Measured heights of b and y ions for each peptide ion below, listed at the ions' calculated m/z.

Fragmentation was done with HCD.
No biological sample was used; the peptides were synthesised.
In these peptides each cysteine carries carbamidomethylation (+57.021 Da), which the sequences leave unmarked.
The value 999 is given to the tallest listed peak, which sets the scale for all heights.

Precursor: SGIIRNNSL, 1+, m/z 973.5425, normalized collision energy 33
258.145 999 b3
371.229 340 b4
527.330 979 b5
603.321 350 y5
641.373 260 b6
755.416 380 b7
842.448 400 b8

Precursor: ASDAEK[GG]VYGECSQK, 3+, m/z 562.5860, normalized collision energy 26
147.113 40 y1
159.076 250 b2
261.621 10 y4++
274.103 130 b3
275.171 30 y2
326.142 10 y5++
345.140 80 b4
354.653 50 y6++
358.664 50 b6++
362.203 60 y3
408.198 30 b7++
436.184 320 y7++
474.183 90 b5
489.730 20 b8++
522.234 170 y4
606.788 200 y9++
651.277 120 y5
671.309 140 y10++
706.827 180 y11++
708.298 999 y6
716.321 190 b6
764.341 509 y12++
807.857 370 y13++
815.389 360 b7
871.361 839 y7
970.430 190 y8
978.453 50 b8
1212.568 20 y9

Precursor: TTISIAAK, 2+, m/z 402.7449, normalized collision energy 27
147.113 110 y1
203.103 370 b2
218.150 140 y2
289.187 180 y3
301.697 30 y6++
402.271 140 y4
489.303 629 y5
602.387 999 y6
703.435 190 y7

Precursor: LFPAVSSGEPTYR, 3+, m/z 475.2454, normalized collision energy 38
175.119 549 y1
261.160 150 b2
268.645 340 y4++
338.182 210 y2
358.213 20 b3
405.193 30 y7++
439.230 390 y3
536.283 999 y4
582.288 20 y11++
665.325 30 y5
722.347 70 y6
809.379 60 y7
896.411 270 y8
995.479 160 y9
1066.516 110 y10

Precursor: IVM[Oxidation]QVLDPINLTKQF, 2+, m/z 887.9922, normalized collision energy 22
166.086 34 y1
213.160 103 b2
294.145 620 y2
360.195 448 b3
422.240 620 y3
488.254 413 b4
523.287 482 y4
587.322 999 b5
636.372 207 y5
700.406 517 b6
741.423 69 b13++
750.414 586 y6
781.916 758 y13++
805.453 689 b14++
815.433 689 b7
831.450 103 y14++
960.551 861 y8
1025.570 344 b9
1075.578 655 y9
1139.613 138 b10
1188.662 861 y10
1252.697 276 b11
1287.731 207 y11
1353.745 241 b12
1415.789 172 y12
1481.840 172 b13

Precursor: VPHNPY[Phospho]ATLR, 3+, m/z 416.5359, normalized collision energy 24
175.119 20 y1
288.203 20 y2
389.251 50 y3
394.660 60 b6++
400.689 180 y6++
448.230 40 b4
457.710 20 y7++
460.288 130 y4
526.240 120 y8++
545.283 30 b5
574.766 999 y9++
703.317 20 y5
800.370 180 y6
914.413 130 y7

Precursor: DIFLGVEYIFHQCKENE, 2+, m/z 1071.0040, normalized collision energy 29
148.060 40 y1
229.118 470 b2
262.103 30 y2
376.187 999 b3
391.146 40 y3
489.271 150 b4
519.241 150 y4
546.292 440 b5
645.361 190 b6
679.272 180 y5
684.306 30 y10++
748.827 40 y11++
774.403 160 b7
798.362 60 y12++
807.330 160 y6
826.872 240 y13++
883.414 230 y14++
937.467 130 b8
940.456 180 b15++
944.389 340 y7
956.949 270 y15++
997.477 150 b16++
1013.491 60 y16++
1050.551 60 b9
1091.458 340 y8
1197.619 20 b10
1204.542 160 y9
1334.678 30 b11
1367.605 160 y10
1462.737 20 b12
1496.647 70 y11
1652.737 30 y13

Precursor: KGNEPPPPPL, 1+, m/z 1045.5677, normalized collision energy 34
229.155 140 y2
300.167 20 b3
326.207 480 y3
423.260 999 y4
429.209 50 b4
520.313 769 y5
526.262 190 b5
617.366 759 y6
623.315 270 b6
720.367 160 b7
817.420 40 b8

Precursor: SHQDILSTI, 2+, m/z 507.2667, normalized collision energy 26
132.102 450 y1
225.098 160 b2
233.150 709 y2
291.138 30 b5++
320.182 160 y3
347.680 70 b6++
353.157 70 b3
391.196 50 b7++
433.266 20 y4
441.719 20 b8++
468.184 190 b4
581.268 839 b5
694.352 999 b6
781.384 410 b7
882.432 230 b8

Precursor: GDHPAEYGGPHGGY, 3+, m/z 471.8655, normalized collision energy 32
182.081 140 y1
239.103 10 y2
265.622 40 y5++
294.132 110 y6++
296.124 10 y3
304.127 40 b6++
310.115 559 b3
322.643 120 y7++
385.659 20 b7++
404.175 50 y8++
407.167 80 b4
414.170 10 b8++
433.183 200 y4
478.204 360 b5
530.236 230 y5
559.736 20 b11++
587.257 290 y6
588.247 90 b12++
607.247 919 b6
616.758 30 b13++
644.279 999 y7
770.310 50 b7
807.342 170 y8
827.332 20 b8
884.353 20 b9

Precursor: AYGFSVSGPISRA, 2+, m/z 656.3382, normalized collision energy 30
235.108 300 b2
246.156 20 y2
292.129 470 b3
333.188 80 y3
439.198 40 b4
510.777 10 y10++
526.230 30 b5
543.325 180 y5
600.346 420 y6
611.814 10 b12++
625.298 20 b6
687.378 999 y7
786.447 310 y8
873.479 679 y9
1020.547 90 y10
1077.569 370 y11

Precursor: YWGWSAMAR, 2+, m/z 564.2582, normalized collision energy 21
246.156 10 y2
350.150 460 b2
377.197 20 y3
407.171 90 b3
448.234 40 y4
482.727 60 y8++
535.266 200 y5
593.251 40 b4
721.345 90 y6
778.366 999 y7
964.446 50 y8